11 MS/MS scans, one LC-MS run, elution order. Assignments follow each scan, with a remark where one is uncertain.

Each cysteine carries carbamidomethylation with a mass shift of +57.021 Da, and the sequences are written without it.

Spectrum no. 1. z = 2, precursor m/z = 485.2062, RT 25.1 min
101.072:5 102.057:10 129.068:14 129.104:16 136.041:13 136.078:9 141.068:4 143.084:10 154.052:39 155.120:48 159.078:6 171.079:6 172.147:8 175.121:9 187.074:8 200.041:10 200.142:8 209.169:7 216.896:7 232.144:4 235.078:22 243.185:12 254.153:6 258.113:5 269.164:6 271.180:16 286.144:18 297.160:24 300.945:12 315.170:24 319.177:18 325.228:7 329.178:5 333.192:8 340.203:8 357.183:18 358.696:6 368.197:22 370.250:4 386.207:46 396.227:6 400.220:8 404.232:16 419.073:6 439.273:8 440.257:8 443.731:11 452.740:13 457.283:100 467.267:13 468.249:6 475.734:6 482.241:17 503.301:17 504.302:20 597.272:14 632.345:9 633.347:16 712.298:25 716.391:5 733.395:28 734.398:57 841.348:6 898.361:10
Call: AGEDDYSGR
Confidence in the match: high, 90%
Modified residues: none
Error: +14.7 ppm
Share of listed intensity explained: 15%
Species: Brochothrix thermosphacta
Termini: one end was not made by the enzyme
Order not fixed by the main ion series: none
Assigned peaks:
a2	101.07
imm E	102.06
b2	129.07
imm Y	136.08
y1	175.12
y2	232.14
b3	258.11
y3	319.18
y4	482.24
y5	597.27
y6	712.30
y7	841.35
y8	898.36

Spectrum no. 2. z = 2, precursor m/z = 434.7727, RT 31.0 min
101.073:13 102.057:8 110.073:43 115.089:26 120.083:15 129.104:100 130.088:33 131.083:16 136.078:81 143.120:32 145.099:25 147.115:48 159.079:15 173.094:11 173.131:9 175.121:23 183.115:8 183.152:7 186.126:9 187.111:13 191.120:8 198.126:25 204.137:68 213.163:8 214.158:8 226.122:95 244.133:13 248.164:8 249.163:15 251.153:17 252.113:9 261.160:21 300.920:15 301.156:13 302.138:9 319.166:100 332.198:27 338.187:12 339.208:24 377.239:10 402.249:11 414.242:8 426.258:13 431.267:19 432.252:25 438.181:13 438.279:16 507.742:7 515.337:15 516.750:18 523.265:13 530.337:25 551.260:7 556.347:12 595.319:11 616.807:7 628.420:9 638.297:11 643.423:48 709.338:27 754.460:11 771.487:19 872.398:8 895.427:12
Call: PQIVVANK
Confidence in the match: very high, 99%
Modified residues: none
Error: +15.0 ppm
Share of listed intensity explained: 40%
Order not fixed by the main ion series: none
Assigned peaks:
imm Q	101.07
y1-18	129.10
y1-17	130.09
y1	147.12
a2	198.13
b2	226.12
y2-17	244.13
y2	261.16
y3	332.20
b3	339.21
y4-17	414.24
parent-17^2+	426.26
y4	431.27
b4	438.28
y5	530.34
y6	643.42
y7-17	754.46
y7	771.49

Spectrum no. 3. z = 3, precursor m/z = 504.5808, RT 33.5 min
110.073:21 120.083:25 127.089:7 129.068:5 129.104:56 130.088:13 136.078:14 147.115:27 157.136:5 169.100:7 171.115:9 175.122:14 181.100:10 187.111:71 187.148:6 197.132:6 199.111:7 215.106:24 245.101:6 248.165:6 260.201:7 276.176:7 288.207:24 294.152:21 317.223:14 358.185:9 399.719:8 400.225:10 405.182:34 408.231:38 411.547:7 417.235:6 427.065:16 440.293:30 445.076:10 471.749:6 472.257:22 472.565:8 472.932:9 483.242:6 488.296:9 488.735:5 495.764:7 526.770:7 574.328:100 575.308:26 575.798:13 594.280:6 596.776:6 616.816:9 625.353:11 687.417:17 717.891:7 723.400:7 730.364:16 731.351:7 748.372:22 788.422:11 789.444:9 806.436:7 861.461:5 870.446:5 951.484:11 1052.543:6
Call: DVM[+15.9949]PTYYHNNLK picked at isotope +1
Confidence in the match: high, 90%
Modified residues: oxidation on M3
Share of listed intensity explained: 28%
Species: Brochothrix thermosphacta
Order not fixed by the main ion series: D1-V2, M3-P4, H8-N10
Assigned peaks:
imm H	110.07
y1-18	129.10
y1-17	130.09
imm Y	136.08
y1	147.12
a2	187.11
b2	215.11
y2	260.20
y8^2+	526.77
y5	625.35
y6	788.42
y7	951.48

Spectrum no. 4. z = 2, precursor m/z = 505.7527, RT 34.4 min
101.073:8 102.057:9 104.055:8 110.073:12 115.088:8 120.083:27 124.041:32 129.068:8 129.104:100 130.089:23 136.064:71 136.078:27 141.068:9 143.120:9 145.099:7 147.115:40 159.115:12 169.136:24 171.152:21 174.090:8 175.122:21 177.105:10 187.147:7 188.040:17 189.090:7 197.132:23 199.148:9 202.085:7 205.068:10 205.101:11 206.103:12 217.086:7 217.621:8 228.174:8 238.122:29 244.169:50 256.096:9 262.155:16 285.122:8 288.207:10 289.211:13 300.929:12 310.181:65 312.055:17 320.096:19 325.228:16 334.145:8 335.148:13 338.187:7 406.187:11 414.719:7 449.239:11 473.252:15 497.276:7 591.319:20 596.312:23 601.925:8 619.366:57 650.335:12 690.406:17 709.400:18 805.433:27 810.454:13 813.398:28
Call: GM[+15.9949]DAPLAYR picked at isotope +1
Confidence in the match: very high, 99%
Modified residues: oxidation on M2
Share of listed intensity explained: 19%
Species: Brochothrix thermosphacta
Order not fixed by the main ion series: G1-M2, P5-A7
Assigned peaks:
imm M	104.06
imm Y	136.08
b2-64	141.07
y1	175.12
b2	205.07
b3-64	256.10
b3	320.10
y2	338.19
parent-64^2+	473.25
y5	619.37
y6	690.41
y7	805.43

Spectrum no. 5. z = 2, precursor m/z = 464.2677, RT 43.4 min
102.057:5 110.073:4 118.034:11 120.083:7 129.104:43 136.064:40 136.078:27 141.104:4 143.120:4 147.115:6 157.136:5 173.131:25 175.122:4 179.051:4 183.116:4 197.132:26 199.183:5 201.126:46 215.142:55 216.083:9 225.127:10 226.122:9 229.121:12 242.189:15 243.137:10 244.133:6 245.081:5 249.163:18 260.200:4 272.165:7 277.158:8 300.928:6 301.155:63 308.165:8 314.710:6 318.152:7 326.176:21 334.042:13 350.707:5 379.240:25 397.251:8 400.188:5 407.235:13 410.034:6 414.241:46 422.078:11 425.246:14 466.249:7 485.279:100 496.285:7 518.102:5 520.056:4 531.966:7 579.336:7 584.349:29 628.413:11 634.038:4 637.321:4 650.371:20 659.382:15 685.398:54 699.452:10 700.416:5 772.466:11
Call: ELTVALGD[-18.0106]K
Confidence in the match: high, 90%
Modified residues: dehydration on D8
Error: +14.6 ppm
Share of listed intensity explained: 56%
Species: Brochothrix thermosphacta
Order not fixed by the main ion series: E1-L2
Assigned peaks:
a1	102.06
y1-18	129.10
y1	147.12
int TV-28	173.13
int TV-18	183.12
int TV	201.13
a2	215.14
b2-18	225.13
y2-18	226.12
b2	243.14
y2	244.13
int TVA	272.17
y3	301.16
b3-18	326.18
y4	414.24
b4-18	425.25
y5	485.28
b5-18	496.29
y6	584.35
y7	685.40

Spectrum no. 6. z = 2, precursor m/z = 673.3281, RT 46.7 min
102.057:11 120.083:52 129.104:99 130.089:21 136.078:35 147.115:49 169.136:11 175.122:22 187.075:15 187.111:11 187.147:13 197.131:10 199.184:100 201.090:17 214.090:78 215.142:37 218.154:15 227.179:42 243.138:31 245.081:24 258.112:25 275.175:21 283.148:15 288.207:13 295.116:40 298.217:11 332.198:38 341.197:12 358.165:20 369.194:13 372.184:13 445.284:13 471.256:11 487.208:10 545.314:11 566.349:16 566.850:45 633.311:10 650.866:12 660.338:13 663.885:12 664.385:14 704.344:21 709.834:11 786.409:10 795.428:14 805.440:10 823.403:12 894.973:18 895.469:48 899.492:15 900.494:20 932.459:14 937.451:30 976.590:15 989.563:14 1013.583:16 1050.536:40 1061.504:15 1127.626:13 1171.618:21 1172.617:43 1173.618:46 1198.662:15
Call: FM[+15.9949]INYDEIQR picked at isotope +1
Confidence in the match: high, 95%
Modified residues: oxidation on M2
Share of listed intensity explained: 17%
Species: Brochothrix thermosphacta
Order not fixed by the main ion series: F1-M2, E7-Q9
Assigned peaks:
imm E	102.06
imm F	120.08
imm Y	136.08
y1	175.12
b2	295.12
y4	545.31
y5	660.34
y6	823.40
y7	937.45
y8	1050.54

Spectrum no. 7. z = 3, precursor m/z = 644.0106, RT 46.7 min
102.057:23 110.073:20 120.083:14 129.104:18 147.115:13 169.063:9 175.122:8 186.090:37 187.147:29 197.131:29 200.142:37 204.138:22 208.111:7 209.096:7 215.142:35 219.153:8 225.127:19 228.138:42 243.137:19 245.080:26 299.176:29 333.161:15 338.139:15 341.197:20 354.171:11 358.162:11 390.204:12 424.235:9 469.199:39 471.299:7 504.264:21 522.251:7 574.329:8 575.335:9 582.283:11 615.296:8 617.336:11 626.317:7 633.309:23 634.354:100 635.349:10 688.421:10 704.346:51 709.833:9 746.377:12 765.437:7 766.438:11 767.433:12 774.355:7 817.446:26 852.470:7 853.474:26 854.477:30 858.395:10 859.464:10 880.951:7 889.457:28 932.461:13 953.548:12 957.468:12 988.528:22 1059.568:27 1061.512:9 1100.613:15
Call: RLQANDCVLLEGDLGAGK picked at isotope +1
Confidence in the match: high, 90%
Modified residues: only the fixed ones
Share of listed intensity explained: 11%
Species: Brochothrix thermosphacta
Order not fixed by the main ion series: R1-C7, G12-A16
Assigned peaks:
imm E	102.06
y1-18	129.10
y1	147.12
y2	204.14
y7	617.34
y8	746.38
b7	858.40
y9	859.46
b8	957.47

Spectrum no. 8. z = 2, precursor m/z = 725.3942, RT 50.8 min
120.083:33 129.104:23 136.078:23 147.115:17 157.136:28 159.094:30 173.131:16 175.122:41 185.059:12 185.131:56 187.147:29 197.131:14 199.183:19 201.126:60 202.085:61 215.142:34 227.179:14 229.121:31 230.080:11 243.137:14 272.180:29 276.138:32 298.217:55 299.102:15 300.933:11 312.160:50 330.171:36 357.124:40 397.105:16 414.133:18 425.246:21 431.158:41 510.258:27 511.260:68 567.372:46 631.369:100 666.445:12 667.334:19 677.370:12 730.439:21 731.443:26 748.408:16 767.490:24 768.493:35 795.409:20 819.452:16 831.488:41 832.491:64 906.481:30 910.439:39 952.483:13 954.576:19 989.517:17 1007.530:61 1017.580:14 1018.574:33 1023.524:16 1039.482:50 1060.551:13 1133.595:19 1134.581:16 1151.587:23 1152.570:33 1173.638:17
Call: ALLLEN[+0.9840]QSYIER
Confidence in the match: very high, 98%
Modified residues: deamidation on N6
Error: +15.7 ppm
Share of listed intensity explained: 18%
Species: Brochothrix thermosphacta
Order not fixed by the main ion series: A1-L2, Q7-E11
Assigned peaks:
imm Y	136.08
a2	157.14
y1	175.12
b2	185.13
b3	298.22
y6	795.41
y7	910.44
y8	1039.48
y9	1152.57

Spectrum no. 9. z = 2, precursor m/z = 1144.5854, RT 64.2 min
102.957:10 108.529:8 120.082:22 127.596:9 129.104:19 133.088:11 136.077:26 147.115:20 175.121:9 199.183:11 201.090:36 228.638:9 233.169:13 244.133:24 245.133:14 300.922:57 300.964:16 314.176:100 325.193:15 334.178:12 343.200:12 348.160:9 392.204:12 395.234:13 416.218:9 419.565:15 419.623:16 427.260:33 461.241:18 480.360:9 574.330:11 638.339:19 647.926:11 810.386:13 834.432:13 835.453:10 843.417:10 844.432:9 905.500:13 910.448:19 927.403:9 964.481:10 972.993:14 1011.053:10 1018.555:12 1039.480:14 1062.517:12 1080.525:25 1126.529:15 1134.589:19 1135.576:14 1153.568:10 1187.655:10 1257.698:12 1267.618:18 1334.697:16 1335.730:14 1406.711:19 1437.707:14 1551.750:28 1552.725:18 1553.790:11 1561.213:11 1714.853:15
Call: AELIFYNGLNLETGN[+0.9840]GWFTK
Confidence in the match: moderate, 75%
Assigned peaks:
imm F	120.08
y1-18	129.10
imm Y	136.08
y1	147.12
b2	201.09
b3	314.18
y3	395.23
b4	427.26
b5	574.33
y5	638.34
y7	810.39
y10	1153.57
y11	1267.62
y13	1437.71
y14	1551.75

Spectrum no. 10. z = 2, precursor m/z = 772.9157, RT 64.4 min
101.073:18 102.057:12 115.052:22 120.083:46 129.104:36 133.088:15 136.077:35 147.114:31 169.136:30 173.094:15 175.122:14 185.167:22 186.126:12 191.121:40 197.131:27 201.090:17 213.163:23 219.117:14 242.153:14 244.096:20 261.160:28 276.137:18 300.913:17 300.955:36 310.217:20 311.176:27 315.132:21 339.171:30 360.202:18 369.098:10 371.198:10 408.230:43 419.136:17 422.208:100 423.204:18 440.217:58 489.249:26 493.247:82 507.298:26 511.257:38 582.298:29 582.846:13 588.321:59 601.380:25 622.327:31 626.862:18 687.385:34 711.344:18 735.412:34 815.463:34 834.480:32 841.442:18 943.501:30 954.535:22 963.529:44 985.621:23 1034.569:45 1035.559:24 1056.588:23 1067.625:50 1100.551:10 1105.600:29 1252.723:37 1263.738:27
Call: [-18.0106]-ENLTAAEVIDVFNK
Confidence in the match: moderate, 75%
Assigned peaks:
imm E	102.06
imm F	120.08
y1-18	129.10
y1	147.11
int TA	173.09
int VI-28	185.17
int AE	201.09
int VI	213.16
y2	261.16
a3	311.18
b3	339.17
int AAEV	371.20
y3	408.23
b4-18	422.21
b4	440.22
b5-18	493.25
y4	507.30
b5	511.26
b6	582.30
y5	622.33
b7	711.34
y6	735.41
y7	834.48
y8	963.53
y9	1034.57
y10	1105.60

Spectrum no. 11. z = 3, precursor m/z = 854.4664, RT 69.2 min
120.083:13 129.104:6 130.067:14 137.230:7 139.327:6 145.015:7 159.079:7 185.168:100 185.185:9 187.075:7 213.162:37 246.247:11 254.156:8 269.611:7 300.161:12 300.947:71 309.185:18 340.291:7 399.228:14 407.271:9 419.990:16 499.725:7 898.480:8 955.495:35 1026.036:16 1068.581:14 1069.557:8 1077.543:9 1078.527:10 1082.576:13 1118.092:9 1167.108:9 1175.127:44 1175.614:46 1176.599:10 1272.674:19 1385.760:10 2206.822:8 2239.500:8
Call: VLNALN[+0.9840]VENHALGFLGGFTGEFIK
Confidence in the match: low, 40%
Other candidates: VLNALNVEN[+0.9840]HALGFLGGFTGEFIK - very low, 35%; VLN[+0.9840]ALNVENHALGFLGGFTGEFIK - very low, 5%
Positional isomers that this scan does not fully resolve.
Assigned peaks for the first candidate:
imm F	120.08
y1-18	129.10
int TG	159.08
a2	185.17
int GE	187.08
b2	213.16
int ALN[+0.9840]	300.16
int ALN[+0.9840]V	399.23
y3	407.27
y8	898.48
y9	955.50
y19^2+	1026.04
y10	1068.58
b21-17^2+	1069.56
y20^2+	1082.58
y21^2+	1118.09
y22^2+	1175.13
b11	1176.60
y12	1272.67
y13	1385.76

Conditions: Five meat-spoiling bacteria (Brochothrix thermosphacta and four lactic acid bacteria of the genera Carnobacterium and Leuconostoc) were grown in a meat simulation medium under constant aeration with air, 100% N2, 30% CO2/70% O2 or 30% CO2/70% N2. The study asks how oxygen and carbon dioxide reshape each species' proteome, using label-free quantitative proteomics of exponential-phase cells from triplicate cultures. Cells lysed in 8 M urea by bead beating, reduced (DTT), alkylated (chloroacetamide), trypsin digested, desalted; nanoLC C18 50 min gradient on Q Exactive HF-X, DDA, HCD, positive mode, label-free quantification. Sample details: material: bacterial cells; medium: meat simulation medium; time: exponential growth phase. Proteins were subjected to digestion with trypsin. Fragmentation was carried out by HCD, with Q Exactive HF-X as the instrument.